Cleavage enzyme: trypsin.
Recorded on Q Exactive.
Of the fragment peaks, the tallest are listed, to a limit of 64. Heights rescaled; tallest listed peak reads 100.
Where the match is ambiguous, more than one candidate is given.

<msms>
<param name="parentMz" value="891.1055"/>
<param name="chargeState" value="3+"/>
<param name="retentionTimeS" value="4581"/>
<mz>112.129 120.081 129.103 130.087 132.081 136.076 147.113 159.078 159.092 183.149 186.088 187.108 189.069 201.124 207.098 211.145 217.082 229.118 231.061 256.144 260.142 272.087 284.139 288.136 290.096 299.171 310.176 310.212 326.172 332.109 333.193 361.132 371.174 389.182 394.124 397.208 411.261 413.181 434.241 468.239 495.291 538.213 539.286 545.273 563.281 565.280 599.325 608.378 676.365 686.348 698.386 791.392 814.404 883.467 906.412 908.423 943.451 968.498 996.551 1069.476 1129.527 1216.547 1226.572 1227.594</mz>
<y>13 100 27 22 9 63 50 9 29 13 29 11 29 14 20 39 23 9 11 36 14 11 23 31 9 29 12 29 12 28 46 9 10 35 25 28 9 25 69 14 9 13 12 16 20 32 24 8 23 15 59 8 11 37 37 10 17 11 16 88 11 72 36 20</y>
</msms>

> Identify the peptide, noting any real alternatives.
MGVTPLVGQIASSDVFYDDLETWK
Assignment confidence: 0.99

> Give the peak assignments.
120.081,F immonium
129.103,y1-H2O
130.087,y1-NH3
136.076,Y immonium
147.113,y1
159.078,int(AS)
159.092,W immonium
183.149,int(PL-CO)
186.088,int(GQ)
189.069,b2
201.124,int(VT)
211.145,int(PL)
229.118,int(DL)
231.061,int(DD)
260.142,a3
272.087,int(SSD-H2O)
288.136,b3
290.096,int(SSD)
299.171,int(GQI)
310.212,int(PLV)
333.193,y2
361.132,int(ASSD)
371.174,b4-H2O
389.182,b4
394.124,int(YDD)
411.261,int(VTPL)
434.241,y3
495.291,int(PLVGQ)
545.273,y4-H2O
563.281,y4
599.325,b6
608.378,int(PLVGQI)
676.365,y5
698.386,b7
791.392,y6
883.467,b9
906.412,y7
996.551,b10
1069.476,y8
1216.547,y9

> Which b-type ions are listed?
b2, b3, b4, b6, b7, b9 and b10.

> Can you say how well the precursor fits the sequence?
The error is +2.2 ppm relative to the theoretical m/z of 891.1035.